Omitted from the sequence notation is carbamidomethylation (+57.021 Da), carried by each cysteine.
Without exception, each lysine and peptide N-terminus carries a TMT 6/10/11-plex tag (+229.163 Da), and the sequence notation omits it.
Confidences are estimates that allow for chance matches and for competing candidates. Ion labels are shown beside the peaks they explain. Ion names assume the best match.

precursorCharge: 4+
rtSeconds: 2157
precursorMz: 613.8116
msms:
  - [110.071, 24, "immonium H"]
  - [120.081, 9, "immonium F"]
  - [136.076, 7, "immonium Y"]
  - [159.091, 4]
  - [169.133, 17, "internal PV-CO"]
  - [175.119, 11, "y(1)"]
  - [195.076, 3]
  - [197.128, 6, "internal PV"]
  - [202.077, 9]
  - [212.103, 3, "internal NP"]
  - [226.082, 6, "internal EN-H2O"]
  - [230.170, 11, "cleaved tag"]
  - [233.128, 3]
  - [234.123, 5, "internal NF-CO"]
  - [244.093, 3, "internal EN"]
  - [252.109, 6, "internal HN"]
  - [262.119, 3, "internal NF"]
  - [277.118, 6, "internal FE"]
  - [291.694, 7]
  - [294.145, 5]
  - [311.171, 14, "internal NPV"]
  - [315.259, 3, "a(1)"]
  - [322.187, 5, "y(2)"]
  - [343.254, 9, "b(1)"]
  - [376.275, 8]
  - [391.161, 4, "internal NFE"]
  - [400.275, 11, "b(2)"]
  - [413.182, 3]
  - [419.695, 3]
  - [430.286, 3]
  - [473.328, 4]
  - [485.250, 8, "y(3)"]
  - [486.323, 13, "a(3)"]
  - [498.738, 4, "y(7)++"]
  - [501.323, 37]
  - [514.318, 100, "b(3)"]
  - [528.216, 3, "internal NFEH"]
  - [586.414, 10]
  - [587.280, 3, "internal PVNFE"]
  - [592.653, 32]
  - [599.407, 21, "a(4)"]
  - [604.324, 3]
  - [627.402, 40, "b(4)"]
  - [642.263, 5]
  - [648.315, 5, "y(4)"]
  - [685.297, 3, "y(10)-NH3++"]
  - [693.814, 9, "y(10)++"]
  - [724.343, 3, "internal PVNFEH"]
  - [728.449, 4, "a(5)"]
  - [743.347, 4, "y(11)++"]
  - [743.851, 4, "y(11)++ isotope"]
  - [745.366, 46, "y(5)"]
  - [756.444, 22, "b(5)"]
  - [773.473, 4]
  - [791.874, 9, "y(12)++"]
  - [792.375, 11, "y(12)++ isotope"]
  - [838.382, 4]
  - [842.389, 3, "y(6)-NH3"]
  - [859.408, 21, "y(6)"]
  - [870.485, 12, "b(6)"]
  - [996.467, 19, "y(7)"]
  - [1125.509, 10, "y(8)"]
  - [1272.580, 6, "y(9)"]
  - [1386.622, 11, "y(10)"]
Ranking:
* LGNIENPVNFEHNPYYFR 99%
Calculated monoisotopic mass: 2451.2174 Da | Error: -0.1 ppm | Bond coverage: 17 of 17 | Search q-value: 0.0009 | Cleavage: one end was not made by the enzyme

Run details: Taxon: Chryseobacterium sp. P567. Recorded for this sample: strain: WX1; material: cells; time: 24 h; medium: doxycycline degradation medium. Digestion protease: trypsin. The peptide ions were fragmented by HCD; the mass spectrometer was Orbitrap Exploris 480.